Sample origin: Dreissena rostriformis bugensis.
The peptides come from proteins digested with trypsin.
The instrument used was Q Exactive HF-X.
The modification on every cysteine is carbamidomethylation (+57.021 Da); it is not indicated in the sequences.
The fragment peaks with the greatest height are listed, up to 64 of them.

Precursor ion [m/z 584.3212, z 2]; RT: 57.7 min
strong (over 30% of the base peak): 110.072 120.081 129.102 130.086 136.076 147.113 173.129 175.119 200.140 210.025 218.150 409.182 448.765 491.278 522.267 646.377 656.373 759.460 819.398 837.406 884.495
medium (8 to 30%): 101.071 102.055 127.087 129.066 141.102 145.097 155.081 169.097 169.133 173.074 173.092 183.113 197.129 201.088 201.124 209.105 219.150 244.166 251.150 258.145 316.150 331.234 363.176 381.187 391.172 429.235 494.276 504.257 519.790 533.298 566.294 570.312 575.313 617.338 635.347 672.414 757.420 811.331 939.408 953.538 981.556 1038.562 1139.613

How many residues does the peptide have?
A total of 11 residues.

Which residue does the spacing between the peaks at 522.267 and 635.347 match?
The match is leucine or isoleucine (L/I): gap 113.080, residue mass 113.084.

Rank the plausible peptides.
EAAHIISDIAK
Estimated confidence: 99%

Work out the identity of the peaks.
- a1, 102.055
- imm(H), 110.072
- y1-H2O, 129.102
- y1-NH3, 130.086
- y1, 147.113
- a2, 173.092
- y2-H2O, 200.140
- b2, 201.088
- y2-NH3, 201.124
- int AH, 209.105
- y2, 218.150
- int HI, 251.150
- y5-H2O(2+), 258.145
- int ISD, 316.150
- y3, 331.234
- a4, 381.187
- b4-H2O, 391.172
- b4, 409.182
- y4-NH3, 429.235
- y8(2+), 448.765
- a5, 494.276
- b5-H2O, 504.257
- b5, 522.267
- y5, 533.298
- prec-H2O(2+), 575.313
- b6-H2O, 617.338
- b6, 635.347
- y6, 646.377
- y7, 759.460
- b8-H2O, 819.398
- b8, 837.406